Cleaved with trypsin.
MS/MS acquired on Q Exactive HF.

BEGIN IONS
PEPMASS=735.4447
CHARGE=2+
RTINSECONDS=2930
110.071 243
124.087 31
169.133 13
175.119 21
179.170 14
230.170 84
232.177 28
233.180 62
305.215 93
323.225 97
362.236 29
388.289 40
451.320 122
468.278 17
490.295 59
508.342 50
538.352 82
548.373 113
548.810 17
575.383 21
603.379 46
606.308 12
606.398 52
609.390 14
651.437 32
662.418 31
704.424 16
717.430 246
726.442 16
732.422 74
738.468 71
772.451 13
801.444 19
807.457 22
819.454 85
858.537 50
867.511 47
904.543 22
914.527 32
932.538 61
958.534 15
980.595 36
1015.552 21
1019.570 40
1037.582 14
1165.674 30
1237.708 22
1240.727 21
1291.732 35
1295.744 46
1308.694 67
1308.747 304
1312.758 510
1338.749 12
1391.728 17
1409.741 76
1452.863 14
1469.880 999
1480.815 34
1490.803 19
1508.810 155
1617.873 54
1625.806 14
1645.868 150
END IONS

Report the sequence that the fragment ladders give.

Precursor m/z = 735.4447, charge = 2+, neutral mass = 1468.875 Da.

y series, reading in from the C-terminus, initial value water plus a proton (19.018):
y1 451.320: +432.302 = K(+304.21)
y2 538.352: +87.032 = S
y3 651.437: +113.085 = L/I
y4 738.468: +87.031 = S
y5 867.511: +129.043 = E
y6 980.595: +113.084 = L/I
Remainder from the last y ion to MH+: 489.29 = possibly A + N, or G + Q, after taking off the terminal +304.21

b-ion series, N-terminus onward, starting at 1.007 (a proton):
b1 362.236: +361.229 = G with the terminal +304.21
b2 490.295: +128.059 = Q
b3 603.379: +113.084 = L/I
b4 732.422: +129.043 = E
b5 819.454: +87.032 = S
b6 932.538: +113.084 = L/I
b7 1019.570: +87.032 = S
Remainder from the last b ion to MH+ minus water: 432.30 = K(+304.21)

The peptide matched here is (tmtpro)-GQLESISK(tmtpro); its mass is calculated as 1468.875 Da. The ladders do not distinguish L from I.

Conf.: near certain
Matched peaks: 451.320 -> y1; 538.352 -> y2; 651.437 -> y3; 738.468 -> y4; 867.511 -> y5; 980.595 -> y6; 362.236 -> b1; 490.295 -> b2; 603.379 -> b3; 732.422 -> b4; 819.454 -> b5; 932.538 -> b6; 1019.570 -> b7; 801.444 -> b5-18; 914.527 -> b6-18; 575.383 -> a3; 704.424 -> a4; 904.543 -> a6; 726.442 -> p-18(2+); 1469.880 -> p; 305.215 -> tag ion